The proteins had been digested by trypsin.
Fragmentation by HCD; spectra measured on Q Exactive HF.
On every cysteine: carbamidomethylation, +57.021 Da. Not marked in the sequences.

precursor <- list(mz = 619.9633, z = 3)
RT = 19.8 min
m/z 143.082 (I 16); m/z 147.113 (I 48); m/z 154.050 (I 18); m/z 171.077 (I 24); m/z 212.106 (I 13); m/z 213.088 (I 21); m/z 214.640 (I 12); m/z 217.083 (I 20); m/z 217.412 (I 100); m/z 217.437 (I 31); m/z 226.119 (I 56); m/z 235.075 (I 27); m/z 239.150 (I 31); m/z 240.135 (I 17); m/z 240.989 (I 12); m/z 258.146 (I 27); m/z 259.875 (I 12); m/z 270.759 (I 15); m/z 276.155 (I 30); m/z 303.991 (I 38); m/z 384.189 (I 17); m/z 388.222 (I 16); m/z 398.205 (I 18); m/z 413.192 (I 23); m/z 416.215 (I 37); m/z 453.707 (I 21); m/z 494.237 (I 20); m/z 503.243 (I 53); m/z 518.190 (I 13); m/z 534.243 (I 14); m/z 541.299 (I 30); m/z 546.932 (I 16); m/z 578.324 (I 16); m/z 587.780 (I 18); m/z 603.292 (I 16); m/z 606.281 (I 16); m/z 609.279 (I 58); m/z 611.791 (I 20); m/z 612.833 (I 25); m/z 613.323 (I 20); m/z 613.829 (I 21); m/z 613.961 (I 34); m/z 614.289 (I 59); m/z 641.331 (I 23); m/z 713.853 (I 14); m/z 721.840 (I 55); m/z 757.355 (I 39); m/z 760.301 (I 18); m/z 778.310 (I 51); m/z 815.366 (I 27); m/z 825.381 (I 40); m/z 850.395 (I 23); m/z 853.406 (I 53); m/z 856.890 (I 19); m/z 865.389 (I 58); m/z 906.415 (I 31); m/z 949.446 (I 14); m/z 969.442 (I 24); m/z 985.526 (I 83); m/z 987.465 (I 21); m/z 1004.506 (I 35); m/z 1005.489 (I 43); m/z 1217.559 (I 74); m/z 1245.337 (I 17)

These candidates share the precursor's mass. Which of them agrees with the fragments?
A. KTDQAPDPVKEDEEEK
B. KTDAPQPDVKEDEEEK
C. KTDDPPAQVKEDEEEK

B = KTDAPQPDVKEDEEEK.

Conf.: 99%
Ion assignments:
m/z 1217.559: y10
m/z 614.289: p-NH3+++
m/z 865.389: y15++
m/z 609.279: y10++
m/z 226.119: int PQ
m/z 721.840: y12++
m/z 503.243: y8++
m/z 853.406: b8
m/z 778.310: y6
m/z 147.113: y1
m/z 1005.489: y8
m/z 757.355: y13++
m/z 416.215: b4
m/z 613.961: p-H2O+++
m/z 906.415: y7
m/z 276.155: y2
m/z 258.146: y2-H2O
m/z 641.331: b6
m/z 213.088: int PD
m/z 987.465: y8-H2O
m/z 453.707: y7++
m/z 217.083: int TD
m/z 494.237: y8-H2O++
m/z 856.890: y15-NH3++
m/z 398.205: b4-H2O
m/z 760.301: y6-H2O
m/z 388.222: a4
m/z 534.243: y4